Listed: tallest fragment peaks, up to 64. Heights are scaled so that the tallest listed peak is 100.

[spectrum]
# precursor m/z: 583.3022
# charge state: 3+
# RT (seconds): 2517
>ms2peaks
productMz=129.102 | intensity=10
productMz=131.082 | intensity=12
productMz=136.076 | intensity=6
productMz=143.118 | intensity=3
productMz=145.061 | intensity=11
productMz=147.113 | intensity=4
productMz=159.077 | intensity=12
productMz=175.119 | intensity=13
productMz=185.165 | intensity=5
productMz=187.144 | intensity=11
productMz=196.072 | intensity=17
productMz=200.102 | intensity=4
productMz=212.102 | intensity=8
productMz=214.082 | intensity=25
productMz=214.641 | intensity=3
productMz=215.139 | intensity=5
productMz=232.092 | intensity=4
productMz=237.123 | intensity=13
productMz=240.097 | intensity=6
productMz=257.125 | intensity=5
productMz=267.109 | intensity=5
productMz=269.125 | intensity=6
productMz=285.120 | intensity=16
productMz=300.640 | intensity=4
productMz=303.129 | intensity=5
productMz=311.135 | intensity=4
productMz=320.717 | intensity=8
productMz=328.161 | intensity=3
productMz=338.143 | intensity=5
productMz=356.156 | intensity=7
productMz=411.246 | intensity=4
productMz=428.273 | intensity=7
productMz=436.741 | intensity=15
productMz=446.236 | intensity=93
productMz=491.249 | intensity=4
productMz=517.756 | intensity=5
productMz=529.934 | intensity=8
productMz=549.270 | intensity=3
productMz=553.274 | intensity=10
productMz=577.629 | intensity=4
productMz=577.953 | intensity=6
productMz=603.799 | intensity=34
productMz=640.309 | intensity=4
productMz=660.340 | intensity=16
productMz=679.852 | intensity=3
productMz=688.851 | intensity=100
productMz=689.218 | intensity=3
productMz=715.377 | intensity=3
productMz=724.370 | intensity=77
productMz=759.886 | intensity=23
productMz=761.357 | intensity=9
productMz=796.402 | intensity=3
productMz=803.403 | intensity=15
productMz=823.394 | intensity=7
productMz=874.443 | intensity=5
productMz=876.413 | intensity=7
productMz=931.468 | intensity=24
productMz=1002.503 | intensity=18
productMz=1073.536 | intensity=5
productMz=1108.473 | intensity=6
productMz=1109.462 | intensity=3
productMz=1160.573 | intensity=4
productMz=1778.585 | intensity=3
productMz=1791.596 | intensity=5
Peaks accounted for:
- y1 +R, 175.119
- y3 +PR, 428.273
- y3++, 214.641
- y5++ +LV, 320.717
- y7++ +CE, 436.741
- y10++ +EYD, 640.309
- b2 +AQ, 200.102
- b7, 876.413
- b9 +CE, 1108.473
- y3-NH3, 411.246
- precursor-NH3+++, 577.629
- precursor++, 874.443
- imm. Y, 136.076
Best candidate: AQRIEYDCELVPRR
Conf.: 90%
Next best: nothing close
Chemical formula: C74H122N24O23S
Calculated monoisotopic mass: 1746.8835 Da
Precursor mass error: +0.7 ppm
Share of listed intensity explained: 11%
Cleavages seen: 6 of 13
Protein: Protein RCC2 (RCC2, Q9P258)
Location: 298-311
Observed mass: 1746.885 Da

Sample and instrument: The sample was sourced from Homo sapiens. Sample conditions: strain: HEK293; material: cell lysate; extract: GFP-Trap affinity pull-down. Enzyme: trypsin. Fragmentation: HCD; instrument: Q Exactive HF-X.